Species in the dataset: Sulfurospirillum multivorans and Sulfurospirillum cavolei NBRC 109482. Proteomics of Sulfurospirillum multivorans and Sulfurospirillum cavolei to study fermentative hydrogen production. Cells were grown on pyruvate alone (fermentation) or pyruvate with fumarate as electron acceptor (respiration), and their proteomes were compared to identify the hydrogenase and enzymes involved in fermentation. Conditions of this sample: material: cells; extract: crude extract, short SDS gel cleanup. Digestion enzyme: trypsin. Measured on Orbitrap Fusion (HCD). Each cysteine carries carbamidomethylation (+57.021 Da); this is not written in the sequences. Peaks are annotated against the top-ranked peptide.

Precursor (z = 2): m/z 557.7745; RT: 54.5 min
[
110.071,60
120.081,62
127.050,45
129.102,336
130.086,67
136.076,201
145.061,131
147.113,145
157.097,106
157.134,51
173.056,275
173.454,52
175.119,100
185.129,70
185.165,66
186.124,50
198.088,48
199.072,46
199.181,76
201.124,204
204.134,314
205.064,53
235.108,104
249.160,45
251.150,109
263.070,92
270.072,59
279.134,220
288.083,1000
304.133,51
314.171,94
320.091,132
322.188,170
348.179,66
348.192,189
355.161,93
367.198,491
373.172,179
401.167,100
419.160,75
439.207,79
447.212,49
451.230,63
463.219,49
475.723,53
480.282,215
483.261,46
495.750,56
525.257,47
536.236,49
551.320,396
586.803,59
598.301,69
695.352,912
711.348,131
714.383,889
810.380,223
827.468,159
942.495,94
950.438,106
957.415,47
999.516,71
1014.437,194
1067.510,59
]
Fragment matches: 147.113 (y1), 204.134 (y2), 367.198 (y3), 480.282 (y4), 551.320 (y5), 714.383 (y6), 827.468 (y7), 942.495 (y8), 999.516 (y9), 173.056 (b2), 288.083 (b3), 401.167 (b4), 129.102 (y1-H2O), 130.086 (y1-NH3), 186.124 (y2-H2O), 270.072 (b3-H2O), 145.061 (a2), 373.172 (a4), 157.134 (int. AL-CO), 185.129 (int. AL), 235.108 (int. YA), 348.192 (int. IYA), 463.219 (int. DIYA), 136.076 (Y immonium)
Plausible peptides:
1. N(deam)GDIYALYGK (confidence 0.99)
Elemental formula: C51H75N11O17; Calculated monoisotopic mass: 1113.5342 Da; Cleavages seen: 9 of 9; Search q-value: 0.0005; From protein: Short chain isoprenyl diphosphate synthase (SMUL_1907, A0AA86AP19); Residues: 171-180; Order not fixed by the main ion series: none